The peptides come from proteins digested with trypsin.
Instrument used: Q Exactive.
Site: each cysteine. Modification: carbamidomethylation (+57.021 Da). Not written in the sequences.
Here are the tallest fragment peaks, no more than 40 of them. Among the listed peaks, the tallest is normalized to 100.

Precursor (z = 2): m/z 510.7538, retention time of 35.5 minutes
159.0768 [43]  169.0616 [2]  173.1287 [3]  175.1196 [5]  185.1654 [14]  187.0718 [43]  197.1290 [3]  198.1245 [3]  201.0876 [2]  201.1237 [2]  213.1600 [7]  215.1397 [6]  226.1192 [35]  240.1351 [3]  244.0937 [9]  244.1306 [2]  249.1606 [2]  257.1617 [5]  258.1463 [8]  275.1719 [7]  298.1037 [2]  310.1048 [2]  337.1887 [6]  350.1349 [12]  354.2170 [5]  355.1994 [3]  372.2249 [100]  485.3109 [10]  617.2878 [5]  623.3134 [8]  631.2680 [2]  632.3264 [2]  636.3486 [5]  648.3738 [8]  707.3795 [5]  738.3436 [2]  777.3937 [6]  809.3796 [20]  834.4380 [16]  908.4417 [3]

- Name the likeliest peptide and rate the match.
  GEGEYIPQK (confidence 99%)

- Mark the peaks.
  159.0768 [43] [a2]  169.0616 [2] [b2-18]  173.1287 [3] [?]  175.1196 [5] [?]  185.1654 [14] [?]  187.0718 [43] [b2]  197.1290 [3] [?]  198.1245 [3] [int PQ-28]  201.0876 [2] [?]  201.1237 [2] [?]  213.1600 [7] [?]  215.1397 [6] [?]  226.1192 [35] [int PQ]  240.1351 [3] [?]  244.0937 [9] [b3]  244.1306 [2] [?]  249.1606 [2] [?]  257.1617 [5] [y2-18]  258.1463 [8] [y2-17]  275.1719 [7] [y2]  298.1037 [2] [?]  310.1048 [2] [?]  337.1887 [6] [?]  350.1349 [12] [int GEY]  354.2170 [5] [y3-18]  355.1994 [3] [y3-17]  372.2249 [100] [y3]  485.3109 [10] [y4]  617.2878 [5] [?]  623.3134 [8] [?]  631.2680 [2] [b6-18]  632.3264 [2] [?]  636.3486 [5] [?]  648.3738 [8] [y5]  707.3795 [5] [?]  738.3436 [2] [?]  777.3937 [6] [?]  809.3796 [20] [?]  834.4380 [16] [y7]  908.4417 [3] [?]

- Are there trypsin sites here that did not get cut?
  None present.

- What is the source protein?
  GS catalytic domain-containing protein (GLNN, B8CGK1, Thalassiosira pseudonana), residues 350 to 358.

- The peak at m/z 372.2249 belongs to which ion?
  The m/z 372.2249 peak is y3, meaning the last 3 residues (PQK), charge 1+.

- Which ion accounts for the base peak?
  m/z 372.2249 is labelled y3, which refers to the last 3 residues (PQK), charge 1+.